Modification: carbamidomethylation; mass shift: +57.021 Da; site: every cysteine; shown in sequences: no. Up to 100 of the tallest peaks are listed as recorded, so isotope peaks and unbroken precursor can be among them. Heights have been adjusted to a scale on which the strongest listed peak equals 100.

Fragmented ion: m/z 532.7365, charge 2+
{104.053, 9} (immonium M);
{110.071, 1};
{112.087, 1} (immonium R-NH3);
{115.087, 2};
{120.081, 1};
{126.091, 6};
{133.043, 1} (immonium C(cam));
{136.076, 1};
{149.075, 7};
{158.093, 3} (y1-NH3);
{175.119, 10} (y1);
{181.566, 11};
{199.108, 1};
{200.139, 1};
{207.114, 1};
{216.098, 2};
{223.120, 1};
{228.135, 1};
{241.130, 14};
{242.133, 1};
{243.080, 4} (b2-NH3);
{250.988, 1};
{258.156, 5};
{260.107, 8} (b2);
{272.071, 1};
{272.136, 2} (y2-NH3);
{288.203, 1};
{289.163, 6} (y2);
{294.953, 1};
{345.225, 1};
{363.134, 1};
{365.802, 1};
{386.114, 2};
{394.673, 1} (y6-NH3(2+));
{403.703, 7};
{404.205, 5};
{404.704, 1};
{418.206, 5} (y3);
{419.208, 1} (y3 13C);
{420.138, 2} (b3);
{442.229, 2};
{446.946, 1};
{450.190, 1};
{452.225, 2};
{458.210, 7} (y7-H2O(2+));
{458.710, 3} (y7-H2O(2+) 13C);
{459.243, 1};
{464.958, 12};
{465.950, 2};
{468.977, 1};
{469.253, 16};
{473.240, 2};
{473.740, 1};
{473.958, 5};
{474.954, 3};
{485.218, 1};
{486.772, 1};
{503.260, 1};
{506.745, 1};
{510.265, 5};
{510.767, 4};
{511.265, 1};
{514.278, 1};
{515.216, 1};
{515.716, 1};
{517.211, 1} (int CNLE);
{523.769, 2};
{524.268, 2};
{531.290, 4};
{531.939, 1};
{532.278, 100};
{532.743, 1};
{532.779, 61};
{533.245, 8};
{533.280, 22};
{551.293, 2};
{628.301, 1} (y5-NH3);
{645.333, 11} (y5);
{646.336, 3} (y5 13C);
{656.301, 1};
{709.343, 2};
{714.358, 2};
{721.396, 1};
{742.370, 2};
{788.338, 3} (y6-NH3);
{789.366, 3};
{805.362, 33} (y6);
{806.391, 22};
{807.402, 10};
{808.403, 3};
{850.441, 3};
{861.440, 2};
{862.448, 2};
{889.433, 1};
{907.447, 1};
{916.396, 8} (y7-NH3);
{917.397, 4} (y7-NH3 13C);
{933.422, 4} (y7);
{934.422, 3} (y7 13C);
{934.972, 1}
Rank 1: MQCNLENR (confident, 99%)
Modified residues: only the fixed ones
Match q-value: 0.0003
Protein match: MAP-homologous protein 1 (MHP1, P43638)
Position in protein: 782-789
Taxon: Saccharomyces cerevisiae
Measured neutral mass: 1063.458 Da

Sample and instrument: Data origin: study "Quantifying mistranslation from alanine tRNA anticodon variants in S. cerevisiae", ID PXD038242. Species of origin: Saccharomyces cerevisiae. Sample details: material: cells; medium: medium lacking leucine and uracil. Cleavage enzyme: trypsin. Note that the data were acquired on Orbitrap Eclipse with HCD fragmentation.